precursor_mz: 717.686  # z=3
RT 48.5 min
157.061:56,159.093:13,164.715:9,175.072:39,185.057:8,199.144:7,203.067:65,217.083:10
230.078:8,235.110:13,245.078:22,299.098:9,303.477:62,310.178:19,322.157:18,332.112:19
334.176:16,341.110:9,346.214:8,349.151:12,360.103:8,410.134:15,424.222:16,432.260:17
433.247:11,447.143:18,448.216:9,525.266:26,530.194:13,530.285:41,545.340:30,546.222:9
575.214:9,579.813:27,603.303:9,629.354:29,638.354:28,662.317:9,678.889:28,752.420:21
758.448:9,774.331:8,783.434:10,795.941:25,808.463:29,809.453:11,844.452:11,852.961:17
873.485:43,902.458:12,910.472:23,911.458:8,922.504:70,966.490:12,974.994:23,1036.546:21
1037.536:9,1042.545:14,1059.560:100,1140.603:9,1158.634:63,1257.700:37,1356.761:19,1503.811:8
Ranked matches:
1) SDEDNSFVVVHNGIITNYK (confidence 99%)
Modifications: none; Chemical formula: C94H143N25O33; Monoisotopic mass: 2150.0280 Da; Intensity explained: 69%; Bonds covered: 15 of 18; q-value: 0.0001; Protein's organism: Drosophila melanogaster; Measured neutral mass: 2150.036 Da; Order not fixed by the main ion series: S1-D2, G13-I14, Y18-K19
Explained peaks: 1059.560 [y9], 922.504 [y8], 203.067 [b2], 1158.634 [y10], 530.285 [y9(2+)], 175.072 [a2], 1257.700 [y11], 808.463 [y7], 629.354 [y11(2+)], 678.889 [y12(2+)], 638.354 [y5], 579.813 [y10(2+)], 525.266 [y4], 795.941 [y14(2+)], 910.472 [y16(2+)], 974.994 [y17(2+)], 245.078 [internal DE], 752.420 [y13(2+)], 310.178 [y2], 332.112 [b3], 1356.761 [y12], 447.143 [b4], 852.961 [y15(2+)], 424.222 [y3], 334.176 [internal SFV], 1042.545 [y9-17], 235.110 [internal SF], 966.490 [y17-17(2+)], 349.151 [internal NSF], 844.452 [y15-17(2+)], 433.247 [internal SFVV], 217.083 [internal DE-28], 1140.603 [y10-18], 360.103 [internal DED], 346.214 [internal FVV], 185.057 [b2-18], 230.078 [internal DN], 199.144 [internal VV]

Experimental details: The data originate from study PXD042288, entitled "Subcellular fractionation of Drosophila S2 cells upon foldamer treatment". The sample was sourced from Drosophila melanogaster. Experimental condition: material: cultured cells; medium: Schneider's Drosophila medium; time: 48 h. Digestion: trypsin. Fragmentation by HCD; spectra measured on Q Exactive HF.